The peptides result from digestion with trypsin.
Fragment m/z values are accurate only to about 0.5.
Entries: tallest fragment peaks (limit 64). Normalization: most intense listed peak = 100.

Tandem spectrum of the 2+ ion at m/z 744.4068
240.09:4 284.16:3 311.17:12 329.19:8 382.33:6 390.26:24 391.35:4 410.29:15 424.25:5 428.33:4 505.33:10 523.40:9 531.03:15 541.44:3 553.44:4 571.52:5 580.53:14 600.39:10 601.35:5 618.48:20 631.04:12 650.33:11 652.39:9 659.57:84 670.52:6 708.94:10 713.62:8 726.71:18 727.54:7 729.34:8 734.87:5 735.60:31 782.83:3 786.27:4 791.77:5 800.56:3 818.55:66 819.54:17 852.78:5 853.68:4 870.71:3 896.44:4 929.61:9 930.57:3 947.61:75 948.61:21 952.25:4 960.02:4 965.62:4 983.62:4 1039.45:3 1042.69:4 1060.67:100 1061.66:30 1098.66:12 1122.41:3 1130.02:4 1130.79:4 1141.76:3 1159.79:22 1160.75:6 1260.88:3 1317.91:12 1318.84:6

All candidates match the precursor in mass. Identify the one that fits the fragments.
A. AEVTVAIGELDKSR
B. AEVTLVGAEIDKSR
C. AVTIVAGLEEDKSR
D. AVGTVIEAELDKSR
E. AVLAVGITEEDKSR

Answer: D (AVGTVIEAELDKSR). b and y ions matched to peaks: 8 for A, 9 for B, 7 for C, 21 for D and 8 for E.

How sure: firm, 99%
Labelled peaks:
- 390.26: y3
- 505.33: y4
- 618.48: y5
- 818.55: y7
- 947.61: y8
- 1060.67: y9
- 531.03: y9(2+)
- 1159.79: y10
- 580.53: y10(2+)
- 1260.88: y11
- 631.04: y11(2+)
- 1317.91: y12
- 659.57: y12(2+)
- 708.94: y13(2+)
- 329.19: b4
- 428.33: b5
- 541.44: b6
- 670.52: b7
- 983.62: b10
- 1098.66: b11
- 600.39: y5-H2O
- 800.56: y7-H2O
- 929.61: y8-H2O
- 1042.69: y9-H2O
- 1141.76: y10-H2O
- 311.17: b4-H2O
- 523.40: b6-H2O
- 652.39: b7-H2O
- 965.62: b10-H2O
- 735.60: precursor-H2O(2+)
- 391.35: y3 isotope
- 819.54: y7 isotope
- 948.61: y8 isotope
- 1061.66: y9 isotope
- 1160.75: y10 isotope
- 1318.84: y12 isotope